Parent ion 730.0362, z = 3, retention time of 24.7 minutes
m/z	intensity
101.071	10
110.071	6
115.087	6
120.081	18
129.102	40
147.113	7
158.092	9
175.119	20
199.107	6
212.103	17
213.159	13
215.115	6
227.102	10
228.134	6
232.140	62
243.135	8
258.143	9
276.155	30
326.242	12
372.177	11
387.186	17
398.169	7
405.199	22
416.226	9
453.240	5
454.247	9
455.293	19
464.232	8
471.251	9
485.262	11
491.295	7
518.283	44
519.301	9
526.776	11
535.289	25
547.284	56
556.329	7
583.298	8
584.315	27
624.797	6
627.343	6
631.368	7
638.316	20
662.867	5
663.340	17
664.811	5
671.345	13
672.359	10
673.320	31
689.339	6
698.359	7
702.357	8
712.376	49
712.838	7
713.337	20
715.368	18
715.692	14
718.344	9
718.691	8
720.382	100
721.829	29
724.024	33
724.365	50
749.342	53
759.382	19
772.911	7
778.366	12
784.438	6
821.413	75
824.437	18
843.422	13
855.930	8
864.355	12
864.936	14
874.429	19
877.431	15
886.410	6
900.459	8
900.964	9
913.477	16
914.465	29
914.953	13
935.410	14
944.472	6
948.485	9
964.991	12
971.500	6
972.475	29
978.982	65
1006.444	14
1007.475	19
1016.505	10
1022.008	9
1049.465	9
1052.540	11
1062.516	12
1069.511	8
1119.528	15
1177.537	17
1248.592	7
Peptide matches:
* GAVGRTELERIAADSDSVEGR, 0.99
Formula: C88H150N30O35; Precursor mass error: -0.6 ppm; Explained intensity: 50%; Protein: MotA/TolQ/ExbB proton channel (Amuc_1865, B2UN68); Species: Akkermansia muciniphila; Residues the ladder does not order: G1-V3, G4-R5, T6-E7, S15-D16
Matched peaks:
101.071  a2
158.092  y1-NH3
175.119  y1
215.115  y2-NH3
228.134  b3
232.140  y2
243.135  int. EL
372.177  int. ELE
526.776  b10-NH3^2
535.289  b10^2
547.284  y5
627.343  b12^2
638.316  y12^2
662.867  b13^2
671.345  b7
720.382  b14^2
724.024  precursor-H2O^3
724.365  precursor-NH3^3
749.342  y7
759.382  y14^2
784.438  b8
821.413  b16^2
855.930  b17-H2O^2
864.355  y8
864.936  b17^2
874.429  y16^2
913.477  b9
914.465  b18^2
935.410  y9
972.475  y18-NH3^2
978.982  b19^2
1006.444  y10
1022.008  y19-NH3^2
1052.540  b10-NH3
1119.528  y11

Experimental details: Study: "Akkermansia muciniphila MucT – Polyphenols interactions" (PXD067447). Sample from Akkermansia muciniphila ATCC BAA-835. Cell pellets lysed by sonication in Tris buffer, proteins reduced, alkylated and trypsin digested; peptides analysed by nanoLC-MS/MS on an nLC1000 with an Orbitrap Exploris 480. Recorded for this sample: strain: MucT (ATCC BAA-835); material: cells; medium: basal medium; treatment: vehicle control; time: 21 h. The digest was prepared with trypsin. The measurements used Orbitrap Exploris 480 as the mass spectrometer and HCD for fragmentation.